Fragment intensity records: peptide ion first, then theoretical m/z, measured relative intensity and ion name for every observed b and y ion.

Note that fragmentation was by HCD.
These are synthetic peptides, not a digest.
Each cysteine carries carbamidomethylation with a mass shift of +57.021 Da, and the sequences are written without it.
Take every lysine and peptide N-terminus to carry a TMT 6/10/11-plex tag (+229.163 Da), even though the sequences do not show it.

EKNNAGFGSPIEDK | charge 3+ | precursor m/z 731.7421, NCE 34
358.74|5 b2++
359.21|10 b1
376.28|100 y1
415.74|45 y5++
472.78|34 b4++
491.30|36 y2
508.30|36 b5++
536.81|58 b6++
610.35|35 b7++
620.35|56 y3
638.86|47 b8++
682.37|67 b9++
716.47|2 b2
730.90|2 b10++
733.43|18 y4
787.44|6 b11++
830.48|55 y5
851.96|3 b12++
909.48|6 b13++
917.51|7 y6
918.01|2 y13++
944.56|3 b4
974.54|14 y7
1015.59|3 b5
1072.62|4 b6
1121.60|3 y8
1178.63|6 y9
1219.68|2 b7
1249.66|1 y10
1276.70|2 b8
1363.74|4 b9

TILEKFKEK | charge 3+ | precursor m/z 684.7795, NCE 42
331.22|96 b1
376.28|100 y1
431.79|5 y3++
444.30|62 b2
505.32|38 y2
522.35|7 b5++
557.39|35 b3
683.95|15 y5++
686.43|36 b4
748.48|14 y6++
774.51|4 b7++
805.02|14 y7++
839.03|6 b8++
861.56|22 y8++
862.58|28 y3
1009.64|22 y4
1043.69|12 b5
1190.75|7 b6

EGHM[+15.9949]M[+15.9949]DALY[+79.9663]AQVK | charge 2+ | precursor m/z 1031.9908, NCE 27
359.21|47 b1
376.28|100 y1
416.23|16 b2
475.34|34 y2
553.29|30 b3
603.40|19 y3
674.44|29 y4
700.33|18 b4
794.82|5 b11++
847.36|5 b5
852.89|20 y12++
917.47|17 y5
962.39|62 b6
1030.55|13 y6
1101.59|75 y7
1146.51|8 b8
1216.62|9 y8
1363.65|6 y9

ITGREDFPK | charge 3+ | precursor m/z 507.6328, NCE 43
237.17|14 y2++
329.22|18 b4++
343.25|22 b1
376.28|59 y1
393.74|8 b5++
444.30|12 b2
451.25|100 b6++
473.33|81 y2
501.32|9 b3
510.79|3 y6++
524.78|3 b7++
539.30|2 y7++
573.31|2 b8++
589.82|6 y8++
620.40|19 y3
657.42|1 b4
735.42|2 y4
864.47|3 y5
901.49|4 b6

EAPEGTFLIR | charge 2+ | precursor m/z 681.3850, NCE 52
175.12|75 y1
288.20|8 y2
359.21|100 b1
401.29|4 y3
430.25|90 b2
527.30|6 b3
548.36|4 y4
656.35|23 b4
706.42|8 y6
713.37|28 b5
814.41|12 b6
835.47|2 y7
932.52|2 y8
961.48|2 b7
1003.56|2 y9

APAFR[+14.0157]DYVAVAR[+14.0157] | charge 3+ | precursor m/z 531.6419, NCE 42
189.13|100 y1
260.17|10 y2
301.21|54 b1
359.24|11 y3
393.74|3 b5++
398.26|7 b2
430.28|42 y4
451.26|26 b6++
469.30|55 b3
489.28|2 y8++
529.35|30 y5
532.79|13 b7++
562.81|2 y9++
582.32|21 b8++
598.33|3 y10++
616.37|22 b4
617.84|39 b9++
646.86|19 y11++
667.38|11 b10++
692.41|30 y6
702.90|4 b11++
807.44|28 y7
1234.68|3 b9

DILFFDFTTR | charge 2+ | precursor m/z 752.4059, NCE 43
175.12|53 y1
276.17|11 y2
345.20|100 b1
377.21|9 y3
458.28|58 b2
524.28|76 y4
571.37|69 b3
718.43|37 b4
865.50|8 b5
980.53|46 b6
1046.53|10 y8
1159.61|20 y9

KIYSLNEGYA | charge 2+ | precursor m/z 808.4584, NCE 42
253.12|25 y2
532.35|48 b5++
587.43|100 b1
589.37|79 b6++
653.89|15 b7++
682.40|10 b8++
700.51|33 b2
863.58|25 b3
950.61|25 b4
1063.69|5 b5
1177.73|10 b6
1306.78|2 b7
1363.80|2 b8

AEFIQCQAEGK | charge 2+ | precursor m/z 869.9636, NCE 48
301.21|58 b1
376.28|7 y1
430.25|100 b2
433.30|17 y2
562.34|4 y3
577.32|34 b3
633.38|4 y4
690.40|8 b4
818.46|4 b5
978.49|1 b6

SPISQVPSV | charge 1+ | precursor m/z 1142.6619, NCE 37
205.12|2 y2
302.17|12 y3
317.20|58 b1
401.24|2 y4
414.26|5 b2
527.34|30 b3
614.37|52 b4
742.43|100 b5
841.50|22 b6